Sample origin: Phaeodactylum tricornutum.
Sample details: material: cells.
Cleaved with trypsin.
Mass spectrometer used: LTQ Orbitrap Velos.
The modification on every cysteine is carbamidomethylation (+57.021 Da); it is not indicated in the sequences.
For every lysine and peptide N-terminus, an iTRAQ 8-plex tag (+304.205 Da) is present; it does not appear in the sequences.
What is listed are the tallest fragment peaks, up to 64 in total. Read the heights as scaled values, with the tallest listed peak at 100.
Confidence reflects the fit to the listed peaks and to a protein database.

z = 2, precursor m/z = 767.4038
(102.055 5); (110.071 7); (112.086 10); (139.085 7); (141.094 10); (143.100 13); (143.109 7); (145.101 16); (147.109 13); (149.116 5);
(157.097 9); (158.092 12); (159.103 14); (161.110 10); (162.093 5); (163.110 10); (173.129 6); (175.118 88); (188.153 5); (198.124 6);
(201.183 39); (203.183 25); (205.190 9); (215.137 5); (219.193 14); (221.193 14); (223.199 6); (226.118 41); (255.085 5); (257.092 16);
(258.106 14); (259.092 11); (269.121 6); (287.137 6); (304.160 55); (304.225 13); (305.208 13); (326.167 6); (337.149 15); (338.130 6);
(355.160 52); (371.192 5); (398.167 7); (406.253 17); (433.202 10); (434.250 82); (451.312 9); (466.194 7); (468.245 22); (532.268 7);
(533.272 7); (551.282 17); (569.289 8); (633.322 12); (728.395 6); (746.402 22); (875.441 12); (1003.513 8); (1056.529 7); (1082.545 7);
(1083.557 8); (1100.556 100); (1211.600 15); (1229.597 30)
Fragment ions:
mz,ion
175.118,y1 +R
304.160,y2 +E
433.202,y3 +E
532.268,y4 +V
633.322,y5 +T
746.402,y6 +L
875.441,y7 +E
1003.513,y8 +Q
1100.556,y9 +P
434.250,b1 +Q(deam)
158.092,y1-NH3
287.137,y2-NH3
728.395,y6-H2O
1082.545,y9-H2O
406.253,a1
198.124,internal PQ-CO
215.137,internal LT
226.118,internal PQ
258.106,internal QE
259.092,internal EE
337.149,internal PQE-H2O
355.160,internal PQE
371.192,internal QEL
468.245,internal PQEL
569.289,internal PQELT
102.055,immonium E
112.086,immonium R-NH3
1083.557,y9-H2O iso1
Likeliest peptide: Q(deam)PQELTVEER (confident)
PTMs: deamidation on Q1; Theoretical neutral mass: 1532.7989 Da; Mass error: -3.8 ppm; Bonds covered: 9 of 9; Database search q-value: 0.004; Protein's organism: Phaeodactylum tricornutum; Stretches of unproven order: none